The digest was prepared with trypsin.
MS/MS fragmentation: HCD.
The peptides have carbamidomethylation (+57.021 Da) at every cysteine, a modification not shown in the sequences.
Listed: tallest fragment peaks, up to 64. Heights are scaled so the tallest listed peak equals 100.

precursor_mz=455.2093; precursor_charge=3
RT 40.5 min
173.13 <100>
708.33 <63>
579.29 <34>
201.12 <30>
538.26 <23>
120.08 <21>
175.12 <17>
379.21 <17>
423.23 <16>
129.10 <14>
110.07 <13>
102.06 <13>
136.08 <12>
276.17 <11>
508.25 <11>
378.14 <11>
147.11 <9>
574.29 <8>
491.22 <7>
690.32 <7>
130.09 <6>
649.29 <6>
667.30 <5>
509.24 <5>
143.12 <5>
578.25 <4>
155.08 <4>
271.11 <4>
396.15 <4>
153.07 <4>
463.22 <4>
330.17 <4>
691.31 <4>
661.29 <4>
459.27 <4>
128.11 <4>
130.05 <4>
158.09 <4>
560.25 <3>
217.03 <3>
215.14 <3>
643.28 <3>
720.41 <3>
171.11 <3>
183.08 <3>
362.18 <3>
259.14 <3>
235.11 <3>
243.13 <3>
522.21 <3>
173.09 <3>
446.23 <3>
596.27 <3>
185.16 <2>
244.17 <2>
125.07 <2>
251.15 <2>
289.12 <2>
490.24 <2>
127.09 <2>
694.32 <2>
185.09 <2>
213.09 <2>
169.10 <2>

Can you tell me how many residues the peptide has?
11 residues long.

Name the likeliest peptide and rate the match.
EEHLSTEDFTR (prob. 99%)

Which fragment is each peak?
175.12 -> y1 | 276.17 -> y2 | 423.23 -> y3 | 538.26 -> y4 | 667.30 -> y5 | 396.15 -> b3 | 509.24 -> b4 | 596.27 -> b5 | 158.09 -> y1-NH3 | 259.14 -> y2-NH3 | 649.29 -> y5-H2O | 378.14 -> b3-H2O | 491.22 -> b4-H2O | 578.25 -> b5-H2O | 102.06 -> a1 | 110.07 -> immonium H | 120.08 -> immonium F

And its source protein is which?
Villin-1 (Vil1, Q62468), residues 790 to 800.

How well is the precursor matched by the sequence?
Using the theoretical m/z of 455.2090, one obtains an error of +0.7 ppm.

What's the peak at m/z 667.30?
The annotation at m/z 667.30 is y5, which stands for the last 5 residues (EDFTR), charge 1+.